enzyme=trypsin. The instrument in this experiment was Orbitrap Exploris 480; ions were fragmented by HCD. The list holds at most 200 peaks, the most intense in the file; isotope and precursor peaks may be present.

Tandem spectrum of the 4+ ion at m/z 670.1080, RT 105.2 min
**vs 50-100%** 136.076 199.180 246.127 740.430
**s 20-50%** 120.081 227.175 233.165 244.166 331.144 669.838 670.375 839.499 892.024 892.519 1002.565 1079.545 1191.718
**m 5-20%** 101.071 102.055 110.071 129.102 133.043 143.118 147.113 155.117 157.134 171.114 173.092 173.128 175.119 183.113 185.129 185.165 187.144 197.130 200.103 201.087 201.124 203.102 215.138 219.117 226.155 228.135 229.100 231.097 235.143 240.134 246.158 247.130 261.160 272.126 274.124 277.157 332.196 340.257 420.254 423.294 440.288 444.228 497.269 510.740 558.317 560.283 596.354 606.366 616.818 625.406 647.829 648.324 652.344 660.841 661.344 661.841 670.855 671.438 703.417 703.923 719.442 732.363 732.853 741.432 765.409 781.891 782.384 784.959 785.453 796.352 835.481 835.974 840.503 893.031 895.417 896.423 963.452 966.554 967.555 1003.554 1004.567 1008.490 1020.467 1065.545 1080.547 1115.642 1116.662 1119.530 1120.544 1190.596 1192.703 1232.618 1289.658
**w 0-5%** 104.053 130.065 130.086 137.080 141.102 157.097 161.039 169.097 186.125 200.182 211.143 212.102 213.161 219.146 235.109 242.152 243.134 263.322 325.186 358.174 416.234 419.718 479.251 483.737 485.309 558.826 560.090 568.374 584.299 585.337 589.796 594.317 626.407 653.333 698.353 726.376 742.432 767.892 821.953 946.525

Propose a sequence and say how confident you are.
C[Carbamidomethyl]IGLPGDHIQVTDGVLYVN[Deamidated]GKPVPK, 0.98

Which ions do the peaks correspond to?
Q immonium: 101.071
H immonium: 110.071
y1-18: 129.102
y1-17: 130.086
a1: 133.043
Y immonium: 136.076
Y immonium 13C: 137.080
y1: 147.113
y2-18: 226.155
y2: 244.166
a2: 246.127
a2 13C: 247.130
internal DGV: 272.126
b2: 274.124
internal GLPG: 325.186
b3: 331.144
a4: 416.234
y8^2+: 420.254
y4: 440.288
b4: 444.228
y6: 625.406
y6 13C: 626.407
y7: 740.430
y7 13C: 741.432
y7 13C2: 742.432
b15^2+: 781.891
y8: 839.499
y8 13C: 840.503
y9: 1002.565
y10: 1115.642
b11: 1190.596

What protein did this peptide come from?
Signal peptidase I (sipS, Q1MJ55, Rhizobium johnstonii), residues 106 to 130; it is shared, with other genes numbering 5.